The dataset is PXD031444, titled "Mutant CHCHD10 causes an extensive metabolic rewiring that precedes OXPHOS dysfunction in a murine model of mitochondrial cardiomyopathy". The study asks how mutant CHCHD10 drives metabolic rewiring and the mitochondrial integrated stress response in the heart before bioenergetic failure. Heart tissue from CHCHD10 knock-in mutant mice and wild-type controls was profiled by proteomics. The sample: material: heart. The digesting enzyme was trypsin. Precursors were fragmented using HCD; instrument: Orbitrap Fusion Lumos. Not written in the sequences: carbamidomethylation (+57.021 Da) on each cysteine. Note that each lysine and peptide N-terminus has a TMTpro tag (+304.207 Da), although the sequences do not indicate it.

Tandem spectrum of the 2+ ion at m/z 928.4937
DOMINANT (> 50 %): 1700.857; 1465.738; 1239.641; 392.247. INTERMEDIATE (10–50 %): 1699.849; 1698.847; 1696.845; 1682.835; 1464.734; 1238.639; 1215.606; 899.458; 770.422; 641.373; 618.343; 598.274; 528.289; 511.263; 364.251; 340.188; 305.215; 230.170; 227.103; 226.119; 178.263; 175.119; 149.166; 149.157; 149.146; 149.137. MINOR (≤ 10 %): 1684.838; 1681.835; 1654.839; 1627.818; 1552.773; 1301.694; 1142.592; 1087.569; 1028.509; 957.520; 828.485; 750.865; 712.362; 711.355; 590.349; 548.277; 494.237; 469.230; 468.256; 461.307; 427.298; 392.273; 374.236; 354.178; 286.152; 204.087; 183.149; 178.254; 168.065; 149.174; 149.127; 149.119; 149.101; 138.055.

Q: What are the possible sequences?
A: SPEPLEEELPQQR
Conf.: very strong

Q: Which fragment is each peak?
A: [(392.247, "b1"), (528.289, "y4"), (641.373, "y5"), (1238.639, "y10"), (618.343, "b3"), (1464.734, "y12"), (364.251, "a1"), (511.263, "y4-NH3"), (899.458, "y7"), (175.119, "y1"), (305.215, "tag ion"), (770.422, "y6"), (226.119, "internal-PQ"), (1215.606, "b8"), (227.103, "internal-PE"), (340.188, "internal-EPL"), (598.274, "internal-PLEEE"), (590.349, "a3"), (354.178, "internal-PQQ"), (286.152, "y2-NH3"), (1028.509, "y8"), (957.520, "b6"), (469.230, "internal-EPLE"), (828.485, "b5"), (711.355, "internal-PLEEEL"), (461.307, "a2")]

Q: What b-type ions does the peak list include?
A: b1, b3, b5, b6 and b8.

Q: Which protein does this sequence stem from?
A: Large ribosomal subunit protein uL23m (Mrpl23, O35972), residues 118 to 130.

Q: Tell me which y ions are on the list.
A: y1, y4, y5, y6, y7, y8, y10 and y12.